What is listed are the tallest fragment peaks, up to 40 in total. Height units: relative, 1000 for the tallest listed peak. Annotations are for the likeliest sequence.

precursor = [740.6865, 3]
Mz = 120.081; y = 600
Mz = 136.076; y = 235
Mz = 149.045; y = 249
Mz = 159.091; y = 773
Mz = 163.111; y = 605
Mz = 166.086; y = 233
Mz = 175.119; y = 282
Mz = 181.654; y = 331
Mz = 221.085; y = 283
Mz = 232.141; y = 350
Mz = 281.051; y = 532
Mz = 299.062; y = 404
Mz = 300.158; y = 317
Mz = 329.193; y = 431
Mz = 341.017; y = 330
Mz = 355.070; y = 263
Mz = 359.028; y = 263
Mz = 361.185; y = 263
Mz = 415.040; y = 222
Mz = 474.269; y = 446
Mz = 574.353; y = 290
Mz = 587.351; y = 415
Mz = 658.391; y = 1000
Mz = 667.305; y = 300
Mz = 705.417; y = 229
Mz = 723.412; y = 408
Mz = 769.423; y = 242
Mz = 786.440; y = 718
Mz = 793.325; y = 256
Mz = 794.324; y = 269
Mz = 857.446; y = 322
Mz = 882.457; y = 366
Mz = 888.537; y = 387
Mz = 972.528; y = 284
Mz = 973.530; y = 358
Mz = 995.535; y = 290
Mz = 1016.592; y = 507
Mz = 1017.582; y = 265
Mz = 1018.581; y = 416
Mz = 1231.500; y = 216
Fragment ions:
y1 175.119
y2 232.141
y3 361.185
y4 474.269
y5 587.351
y6 658.391
y7 786.440
y8 972.528
b7 793.325
y7-NH3 769.423
b11-NH3 1231.500
internal LEG 300.158
imm F 120.081
imm W 159.091
Plausible peptides:
  FPGEM(ox)NTPEQTWQALLEGR	high, 99%
Elemental formula: C97H146N26O32S; Theoretical neutral mass: 2219.0317 Da; Precursor mass error: +2.7 ppm; Matched intensity: 41%; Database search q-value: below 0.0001; Species: Mycobacterium tuberculosis; Order taken from the database: F1-T7, P8-T11

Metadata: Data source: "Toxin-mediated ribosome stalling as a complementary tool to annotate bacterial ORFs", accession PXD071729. Organism(s): Mycobacterium tuberculosis H37Rv. Proteins were cut into peptides with trypsin. Instrument | Orbitrap Eclipse.